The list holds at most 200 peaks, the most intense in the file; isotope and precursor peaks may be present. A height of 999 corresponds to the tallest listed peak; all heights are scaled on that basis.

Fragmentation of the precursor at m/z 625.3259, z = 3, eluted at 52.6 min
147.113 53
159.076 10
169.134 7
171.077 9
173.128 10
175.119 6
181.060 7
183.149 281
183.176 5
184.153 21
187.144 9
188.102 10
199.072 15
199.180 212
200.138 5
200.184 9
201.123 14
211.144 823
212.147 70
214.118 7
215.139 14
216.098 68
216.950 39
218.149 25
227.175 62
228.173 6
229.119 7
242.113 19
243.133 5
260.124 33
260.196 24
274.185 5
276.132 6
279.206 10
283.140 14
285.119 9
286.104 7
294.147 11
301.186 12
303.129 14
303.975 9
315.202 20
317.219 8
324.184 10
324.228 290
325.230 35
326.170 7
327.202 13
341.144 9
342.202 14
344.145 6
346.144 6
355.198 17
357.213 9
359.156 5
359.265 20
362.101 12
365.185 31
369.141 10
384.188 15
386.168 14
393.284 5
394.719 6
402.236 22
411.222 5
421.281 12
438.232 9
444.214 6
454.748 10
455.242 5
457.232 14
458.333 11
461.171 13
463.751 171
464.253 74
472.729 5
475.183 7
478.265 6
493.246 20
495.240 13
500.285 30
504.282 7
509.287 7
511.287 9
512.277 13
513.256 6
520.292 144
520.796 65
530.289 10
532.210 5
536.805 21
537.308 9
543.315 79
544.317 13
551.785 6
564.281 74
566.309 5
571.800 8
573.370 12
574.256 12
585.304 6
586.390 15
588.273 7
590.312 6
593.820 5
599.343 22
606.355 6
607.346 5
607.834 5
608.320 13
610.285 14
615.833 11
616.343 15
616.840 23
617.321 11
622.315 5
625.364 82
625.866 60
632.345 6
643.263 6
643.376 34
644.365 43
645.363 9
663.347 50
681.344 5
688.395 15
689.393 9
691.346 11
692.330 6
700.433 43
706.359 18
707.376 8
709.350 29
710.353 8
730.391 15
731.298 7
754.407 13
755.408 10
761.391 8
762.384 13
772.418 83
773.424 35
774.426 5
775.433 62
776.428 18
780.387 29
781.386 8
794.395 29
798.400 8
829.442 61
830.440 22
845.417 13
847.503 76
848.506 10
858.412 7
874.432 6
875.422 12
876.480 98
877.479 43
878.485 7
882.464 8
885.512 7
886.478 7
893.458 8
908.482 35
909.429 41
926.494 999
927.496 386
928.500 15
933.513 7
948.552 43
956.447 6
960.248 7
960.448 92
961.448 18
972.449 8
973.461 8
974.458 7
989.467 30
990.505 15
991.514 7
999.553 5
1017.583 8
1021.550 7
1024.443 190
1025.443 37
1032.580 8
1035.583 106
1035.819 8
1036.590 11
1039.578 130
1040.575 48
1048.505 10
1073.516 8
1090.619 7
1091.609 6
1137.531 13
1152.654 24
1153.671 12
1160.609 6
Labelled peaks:
y1 +K	147.113
y2 +A	218.149
y3 +P	315.202
y4 +S	402.236
y5 +Q	530.289
y6 +L	643.376
y7 +E	772.418
y8 +I	885.512
y9 +N	999.553
b2 +KV	228.173
b3 +E	357.213
b4 +F	504.282
b5 +Q	632.345
b6 +E	761.391
b7 +N	875.422
b8 +N	989.467
b8++	495.240
b9++ +I	551.785
b13++	780.387
y2-H2O	200.138
y2-NH3	201.123
y5-H2O	512.277
y7-H2O	754.407
b2-NH3	211.144
b8-NH3	972.449
internal QSPA	384.188
b2-NH3 isotope	212.147
y7-H2O isotope	755.408
y7 isotope	773.424
y7 2nd isotope	774.426
b8-NH3 isotope	973.461
b8-NH3 2nd isotope	974.458
Possible sequences: {"KVEFQENNIELQSPAK": "99%"}
Modifications: none
Formula: C82H132N22O28
Monoisotopic mass: 1872.9581 Da
Error: -1.2 ppm
Share of listed intensity explained: 20%
Bonds covered: 14 of 15
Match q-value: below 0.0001
From protein: A-kinase anchoring protein 12 (AKAP12, A0A3Q1MSB2)
Location: 1274-1289
Species: Bos taurus
Another precursor seems to contribute: LIDDMVAQAM[+15.9949]K, 2+, precursor 625.81. Ions: b2 227.175, y2 294.147, b3 342.202, y3 365.185, y4 493.246, y5 564.281, b5 588.273, y6 663.347, y9 1024.443, y10 1137.531

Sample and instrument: The sample derives from Bos taurus. The sample: material: testes parenchyma. Enzyme: trypsin. Fragmentation by HCD; spectra measured on Q Exactive.